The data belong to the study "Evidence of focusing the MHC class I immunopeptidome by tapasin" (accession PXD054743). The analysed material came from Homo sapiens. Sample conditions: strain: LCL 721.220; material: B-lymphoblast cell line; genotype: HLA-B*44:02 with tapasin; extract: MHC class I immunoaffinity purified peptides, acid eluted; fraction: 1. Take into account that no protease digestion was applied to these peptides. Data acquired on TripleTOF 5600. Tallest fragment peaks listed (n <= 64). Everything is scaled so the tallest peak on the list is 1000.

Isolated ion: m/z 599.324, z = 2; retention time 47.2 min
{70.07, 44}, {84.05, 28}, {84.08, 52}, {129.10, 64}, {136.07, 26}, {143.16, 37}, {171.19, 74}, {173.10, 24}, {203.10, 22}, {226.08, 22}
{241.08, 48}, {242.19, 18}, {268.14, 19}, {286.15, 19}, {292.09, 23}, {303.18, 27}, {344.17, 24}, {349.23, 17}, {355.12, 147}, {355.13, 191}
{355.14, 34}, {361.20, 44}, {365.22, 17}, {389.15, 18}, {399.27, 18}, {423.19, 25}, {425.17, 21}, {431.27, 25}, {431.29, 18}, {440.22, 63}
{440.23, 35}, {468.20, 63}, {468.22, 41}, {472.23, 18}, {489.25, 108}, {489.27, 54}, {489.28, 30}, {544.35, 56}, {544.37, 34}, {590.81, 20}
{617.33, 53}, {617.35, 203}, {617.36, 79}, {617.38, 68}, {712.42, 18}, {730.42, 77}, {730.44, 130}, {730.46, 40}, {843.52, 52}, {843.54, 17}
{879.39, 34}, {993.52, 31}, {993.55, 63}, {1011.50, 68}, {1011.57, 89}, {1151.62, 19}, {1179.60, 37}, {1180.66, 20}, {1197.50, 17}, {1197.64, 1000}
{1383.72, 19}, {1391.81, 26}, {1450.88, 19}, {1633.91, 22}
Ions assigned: precursor 1197.64; y4 617.35; b3 355.12; y5 730.44; y3 489.25; b4 468.20; b8 993.55; y6 843.52; b2 241.08; y2 361.20; y2-NH3 344.17; precursor-NH3^2 590.81; y3-NH3 472.23
Peptide call: (-17.03)-QENLLKQRW (99%)
PTMs: cyclisation to pyroglutamate on the N-terminus
Intensity explained: 50%
Bond coverage: 7 of 8
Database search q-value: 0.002
Protein: Trichoplein keratin filament-binding protein (TCHP, Q9BT92)
Protein positions: 241-249
Protein's organism: Homo sapiens
Precursor neutral mass: 1196.633 Da
Residues the ladder does not order: Q1-E2